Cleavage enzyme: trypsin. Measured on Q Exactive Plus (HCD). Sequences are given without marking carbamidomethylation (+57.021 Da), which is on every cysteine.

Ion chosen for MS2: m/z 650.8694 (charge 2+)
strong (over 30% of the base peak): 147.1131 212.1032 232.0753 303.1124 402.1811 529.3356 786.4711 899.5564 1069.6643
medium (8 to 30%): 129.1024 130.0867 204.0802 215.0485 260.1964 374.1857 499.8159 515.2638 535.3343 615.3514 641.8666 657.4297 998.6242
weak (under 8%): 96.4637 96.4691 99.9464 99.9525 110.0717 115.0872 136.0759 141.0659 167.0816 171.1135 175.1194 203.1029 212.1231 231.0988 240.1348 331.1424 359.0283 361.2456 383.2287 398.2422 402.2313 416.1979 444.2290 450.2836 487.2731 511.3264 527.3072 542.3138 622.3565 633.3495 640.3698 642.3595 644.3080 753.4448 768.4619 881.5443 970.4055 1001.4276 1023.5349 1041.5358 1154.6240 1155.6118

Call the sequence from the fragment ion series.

At charge 2+, a precursor m/z of 650.8694 gives a neutral mass of 1299.724 Da.

y ions in order from the C-terminus, measured from water plus a proton (19.018):
y1 147.1131: +128.0953 = K
y2 260.1964: +113.0833 = L/I
y3 361.2456: +101.0492 = T
y5 529.3356: +168.0900 = possibly A + P (order not shown)
y6 657.4297: +128.0941 = K
y7 786.4711: +129.0414 = E
y8 899.5564: +113.0853 = L/I
y9 998.6242: +99.0678 = V
y10 1069.6643: +71.0401 = A
Step from the last y ion to MH+: 231.07 = possibly A + C(+57.02) (order not shown)

b-ion series, N-terminus onward, starting at 1.007 (a proton):
b2 232.0753: +231.0680 = possibly A + C(+57.02) (order not shown)
b3 303.1124: +71.0371 = A
b4 402.1811: +99.0687 = V
b5 515.2638: +113.0827 = L/I
b6 644.3080: +129.0442 = E
b 1041.5358: +397.2278 = a gap (residues unknown)
b 1154.6240: +113.0882 = L/I
End of the b ladder to MH+ - H2O: 128.10 = K

Combined: [gap 231.0680]AVLEK[gap 168.0900]TLK. These steps give only the mass of each gap. Any L could be I.

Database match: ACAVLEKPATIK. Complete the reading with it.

AC[Carbamidomethyl] weighs 231.068, for the gap of 231.0680.
PA weighs 168.090, for the gap of 168.0900.
Its calculated mass is 1299.722 Da, and the precursor gives 1299.724.

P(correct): 0.99
Assigned peaks:
147.1131	y1+
260.1964	y2+
361.2456	y3+
529.3356	y5+
657.4297	y6+
786.4711	y7+
899.5564	y8+
450.2836	y8++
998.6242	y9+
499.8159	y9++
1069.6643	y10+
535.3343	y10++
615.3514	y11++
232.0753	b2+
303.1124	b3+
402.1811	b4+
515.2638	b5+
644.3080	b6+
1041.5358	b10+
1154.6240	b11+
129.1024	y1-H2O+
130.0867	y1-NH3+
511.3264	y5-H2O+
768.4619	y7-H2O+
881.5443	y8-H2O+
1023.5349	b10-H2O+
204.0802	a2+
374.1857	a4+
487.2731	a5+
641.8666	precursor-H2O++
642.3595	precursor-NH3++
171.1135	internal AV
331.1424	internal CAV
383.2287	internal PATI
398.2422	internal KPAT
444.2290	internal CAVL